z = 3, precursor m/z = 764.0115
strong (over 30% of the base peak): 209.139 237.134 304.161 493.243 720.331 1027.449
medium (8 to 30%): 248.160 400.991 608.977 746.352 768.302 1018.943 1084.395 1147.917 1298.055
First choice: HVEALRENEKSNDC(+57.02)DMNTK
Estimated probability: 90%
Elemental formula: C90H148N30O36S2
Calculated mass: 2289.0114 Da
Precursor neutral mass: 2289.013 Da
Annotated peaks: 209.14 is a2, 237.13 is b2, 493.24 is y4, 1027.45 is y17(2+), 1084.40 is y9, 248.16 is y2, 768.30 is y6, 1018.94 is y17-NH3(2+)

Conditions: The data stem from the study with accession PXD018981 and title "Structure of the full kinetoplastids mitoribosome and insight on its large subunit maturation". The study covers Leishmania tarentolae and Trypanosoma cruzi cruzi. Protease: trypsin. These spectra were measured on Q Exactive.